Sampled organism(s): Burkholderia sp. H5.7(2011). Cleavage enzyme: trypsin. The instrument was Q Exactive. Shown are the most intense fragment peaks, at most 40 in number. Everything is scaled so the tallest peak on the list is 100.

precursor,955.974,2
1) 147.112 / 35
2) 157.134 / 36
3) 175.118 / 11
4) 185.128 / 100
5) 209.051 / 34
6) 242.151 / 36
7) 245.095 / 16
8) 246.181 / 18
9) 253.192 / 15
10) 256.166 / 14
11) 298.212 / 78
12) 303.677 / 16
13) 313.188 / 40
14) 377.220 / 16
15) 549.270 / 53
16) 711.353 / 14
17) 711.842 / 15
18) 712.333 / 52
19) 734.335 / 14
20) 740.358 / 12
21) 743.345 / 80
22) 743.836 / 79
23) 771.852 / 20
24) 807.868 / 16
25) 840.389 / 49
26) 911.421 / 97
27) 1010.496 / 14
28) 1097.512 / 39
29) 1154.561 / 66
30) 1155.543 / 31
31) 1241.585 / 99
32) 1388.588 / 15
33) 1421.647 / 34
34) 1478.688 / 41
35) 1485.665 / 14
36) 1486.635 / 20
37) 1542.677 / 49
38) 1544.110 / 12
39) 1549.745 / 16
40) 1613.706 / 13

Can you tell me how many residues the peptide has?
19 residues in total.

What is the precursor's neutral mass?
1909.933 Da. Working: subtract the proton mass 1.00728 from the m/z, then multiply by 2.

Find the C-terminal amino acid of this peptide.
K = lysine.

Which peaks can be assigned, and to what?
147.112 [y1+]; 157.134 [a2+]; 185.128 [b2+]; 242.151 [int(IAG)]; 245.095 [int(PM(+15.99))]; 246.181 [y2+]; 256.166 [int(AIA)]; 298.212 [b3+]; 313.188 [int(AIAG)]; 377.220 [y3+]; 549.270 [y5+]; 712.333 [y6+]; 734.335 [y14-H2O++]; 743.345 [y14++]; 771.852 [y15++]; 840.389 [y7+]; 911.421 [y8+]; 1010.496 [y9+]; 1097.512 [y10+]; 1154.561 [y11+]; 1241.585 [y12+]; 1478.688 [y15-CH4SO+]; 1485.665 [y14+]; 1542.677 [y15+]; 1613.706 [y16+]

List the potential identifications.
IAIAGPM(+15.99)SGSVAQYGDMVK (99%)

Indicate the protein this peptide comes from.
Branched-chain amino acid ABC transporter substrate-binding protein (C5615_24070, A0A2S8IKI6, Burkholderia cepacia), residues 30 to 48 (not unique: other genes encoding it, 11).

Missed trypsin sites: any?
Zero missed sites.

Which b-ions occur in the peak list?
b2 and b3.

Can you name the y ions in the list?
y1, y2, y3, y5, y6, y7, y8, y9, y10, y11, y12, y14, y15 and y16.